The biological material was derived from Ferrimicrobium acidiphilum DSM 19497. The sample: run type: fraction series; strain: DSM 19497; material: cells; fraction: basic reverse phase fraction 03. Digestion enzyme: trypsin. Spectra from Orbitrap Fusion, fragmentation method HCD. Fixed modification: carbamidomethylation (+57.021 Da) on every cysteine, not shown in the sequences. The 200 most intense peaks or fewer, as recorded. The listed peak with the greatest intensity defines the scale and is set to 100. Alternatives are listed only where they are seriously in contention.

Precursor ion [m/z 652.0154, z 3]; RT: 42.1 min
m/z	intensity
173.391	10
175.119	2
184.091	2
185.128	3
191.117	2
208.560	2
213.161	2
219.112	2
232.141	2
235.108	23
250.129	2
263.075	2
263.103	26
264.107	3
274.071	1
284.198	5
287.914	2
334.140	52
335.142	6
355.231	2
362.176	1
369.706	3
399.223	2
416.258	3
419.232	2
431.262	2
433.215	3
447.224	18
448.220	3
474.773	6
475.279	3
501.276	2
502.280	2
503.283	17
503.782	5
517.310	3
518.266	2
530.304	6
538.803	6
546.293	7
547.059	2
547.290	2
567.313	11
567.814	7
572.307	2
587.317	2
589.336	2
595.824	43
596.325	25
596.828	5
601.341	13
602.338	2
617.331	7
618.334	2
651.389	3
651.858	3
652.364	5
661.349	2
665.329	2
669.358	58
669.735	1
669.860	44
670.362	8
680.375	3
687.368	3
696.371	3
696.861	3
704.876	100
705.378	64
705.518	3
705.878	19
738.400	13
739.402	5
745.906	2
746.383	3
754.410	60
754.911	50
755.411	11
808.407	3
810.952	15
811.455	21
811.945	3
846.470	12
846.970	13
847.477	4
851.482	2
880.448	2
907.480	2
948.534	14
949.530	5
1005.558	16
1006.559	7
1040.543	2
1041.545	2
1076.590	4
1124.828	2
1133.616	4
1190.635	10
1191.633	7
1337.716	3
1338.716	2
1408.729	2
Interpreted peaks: 175.119 y1 | 232.141 y2 | 416.258 y4 | 530.304 y5 | 601.341 y6 | 738.400 y7 | 369.706 y7(2+) | 851.482 y8 | 948.534 y9 | 474.773 y9(2+) | 1005.558 y10 | 503.283 y10(2+) | 1076.590 y11 | 538.803 y11(2+) | 1133.616 y12 | 567.313 y12(2+) | 1190.635 y13 | 595.824 y13(2+) | 1337.716 y14 | 669.358 y14(2+) | 704.876 y15(2+) | 754.410 y16(2+) | 810.952 y17(2+) | 846.470 y18(2+) | 263.103 b2 | 334.140 b3 | 447.224 b4 | 546.293 b5 | 617.331 b6 | 746.383 b7-18 | 235.108 a2 | 419.232 a4 | 589.336 a6 | 185.128 internal-AL | 191.117 internal-FA-28 | 213.161 internal-LV | 219.112 internal-FA | 284.198 internal-ALV | 264.107 b2 isotope | 335.142 b3 isotope | 475.279 y9(2+) isotope | 503.782 y10(2+) isotope | 567.814 y12(2+) isotope | 596.325 y13(2+) isotope | 596.828 y13(2+) 2nd isotope | 618.334 b6 isotope | 669.860 y14(2+) isotope | 670.362 y14(2+) 2nd isotope | 705.378 y15(2+) isotope | 705.878 y15(2+) 2nd isotope | 739.402 y7 isotope | 754.911 y16(2+) isotope | 755.411 y16(2+) 2nd isotope | 811.455 y17(2+) isotope | 846.970 y18(2+) isotope | 847.477 y18(2+) 2nd isotope | 949.530 y9 isotope | 1006.559 y10 isotope | 1191.633 y13 isotope | 1338.716 y14 isotope
Match: DFALVAFGGAGPLHANALGR
Reliability: 99%
Calculated monoisotopic mass: 1953.0221 Da
Mass error: +1.2 ppm
Backbone bonds with an ion: 17 of 19
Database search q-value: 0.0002
From protein: Acetophenone carboxylase gamma subunit (apc3, A0A0D8FV97)
Residues: 443-462
Species: Ferrimicrobium acidiphilum
Residues whose order the peaks leave open: D1-F2, A17-L18